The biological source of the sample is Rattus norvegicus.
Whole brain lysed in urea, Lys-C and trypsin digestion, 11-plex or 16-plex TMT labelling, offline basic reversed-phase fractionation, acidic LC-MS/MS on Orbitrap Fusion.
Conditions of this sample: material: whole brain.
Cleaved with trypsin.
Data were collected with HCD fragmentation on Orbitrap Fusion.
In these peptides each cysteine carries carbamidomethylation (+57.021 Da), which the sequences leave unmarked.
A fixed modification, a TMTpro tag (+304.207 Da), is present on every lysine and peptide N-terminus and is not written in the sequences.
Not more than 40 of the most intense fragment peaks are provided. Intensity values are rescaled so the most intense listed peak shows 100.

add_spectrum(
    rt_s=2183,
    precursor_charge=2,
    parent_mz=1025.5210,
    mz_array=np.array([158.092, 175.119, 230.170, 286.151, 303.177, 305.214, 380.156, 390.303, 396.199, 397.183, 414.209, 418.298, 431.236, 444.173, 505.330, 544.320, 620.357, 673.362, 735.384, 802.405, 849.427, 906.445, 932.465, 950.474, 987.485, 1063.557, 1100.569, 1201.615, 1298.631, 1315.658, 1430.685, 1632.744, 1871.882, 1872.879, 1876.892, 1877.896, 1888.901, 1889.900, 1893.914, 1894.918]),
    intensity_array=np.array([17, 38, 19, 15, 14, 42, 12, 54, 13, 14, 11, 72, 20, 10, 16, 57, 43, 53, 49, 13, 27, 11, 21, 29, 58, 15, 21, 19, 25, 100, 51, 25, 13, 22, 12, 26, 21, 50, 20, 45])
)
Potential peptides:
1. LSDDNTIGQEEIQQR 99%
Modifications: only the fixed ones; Theoretical neutral mass: 2049.0299 Da; Precursor error: -1.2 ppm; Explained intensity: 77%; Cleavages seen: 13 of 14; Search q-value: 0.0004
Annotation:
175.119 y1
303.177 y2
431.236 y3
544.320 y4
673.362 y5
802.405 y6
987.485 y8
1100.569 y9
1201.615 y10
1315.658 y11
1430.685 y12
1632.744 y14
418.298 b1
505.330 b2
620.357 b3
735.384 b4
849.427 b5
950.474 b6
1063.557 b7
158.092 y1-NH3
286.151 y2-NH3
414.209 y3-NH3
1298.631 y11-NH3
932.465 b6-H2O
390.303 a1
444.173 internal-GQEE
305.214 intact tag